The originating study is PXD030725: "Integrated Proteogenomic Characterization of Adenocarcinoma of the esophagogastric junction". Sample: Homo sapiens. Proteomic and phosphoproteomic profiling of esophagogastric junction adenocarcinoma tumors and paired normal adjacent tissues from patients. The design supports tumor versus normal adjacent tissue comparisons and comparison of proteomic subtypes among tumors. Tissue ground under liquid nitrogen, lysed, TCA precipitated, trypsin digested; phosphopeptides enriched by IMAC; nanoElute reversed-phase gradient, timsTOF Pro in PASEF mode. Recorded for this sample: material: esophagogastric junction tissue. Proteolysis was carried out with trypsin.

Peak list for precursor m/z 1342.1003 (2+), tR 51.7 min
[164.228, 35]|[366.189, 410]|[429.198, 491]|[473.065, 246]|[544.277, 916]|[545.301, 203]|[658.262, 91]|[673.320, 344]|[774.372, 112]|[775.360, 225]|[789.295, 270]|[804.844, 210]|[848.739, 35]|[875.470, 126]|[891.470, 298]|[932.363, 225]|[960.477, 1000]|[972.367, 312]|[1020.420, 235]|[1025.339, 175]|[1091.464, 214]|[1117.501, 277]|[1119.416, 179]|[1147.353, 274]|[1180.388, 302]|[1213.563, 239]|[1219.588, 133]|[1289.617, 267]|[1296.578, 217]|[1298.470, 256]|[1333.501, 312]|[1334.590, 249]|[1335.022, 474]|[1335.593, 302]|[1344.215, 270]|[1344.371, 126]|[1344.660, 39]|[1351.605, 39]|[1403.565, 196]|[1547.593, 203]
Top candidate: C(+57.02)VATNQMGSASC(+57.02)ELTLSVTEPSQGR
Posterior probability: 60%
Precursor neutral mass: 2682.186 Da
Ion assignments:
[164.228, 35] (unknown)|[366.189, 410] (unknown)|[429.198, 491] (unknown)|[473.065, 246] (unknown)|[544.277, 916] (y5)|[545.301, 203] (unknown)|[658.262, 91] (unknown)|[673.320, 344] (y6)|[774.372, 112] (y7)|[775.360, 225] (unknown)|[789.295, 270] (unknown)|[804.844, 210] (unknown)|[848.739, 35] (unknown)|[875.470, 126] (unknown)|[891.470, 298] (unknown)|[932.363, 225] (b9-NH3)|[960.477, 1000] (y9)|[972.367, 312] (unknown)|[1020.420, 235] (b10)|[1025.339, 175] (unknown)|[1091.464, 214] (unknown)|[1117.501, 277] (y21-H2O^2)|[1119.416, 179] (unknown)|[1147.353, 274] (unknown)|[1180.388, 302] (unknown)|[1213.563, 239] (unknown)|[1219.588, 133] (unknown)|[1289.617, 267] (unknown)|[1296.578, 217] (unknown)|[1298.470, 256] (unknown)|[1333.501, 312] (unknown)|[1334.590, 249] (unknown)|[1335.022, 474] (unknown)|[1335.593, 302] (unknown)|[1344.215, 270] (unknown)|[1344.371, 126] (unknown)|[1344.660, 39] (unknown)|[1351.605, 39] (unknown)|[1403.565, 196] (unknown)|[1547.593, 203] (unknown)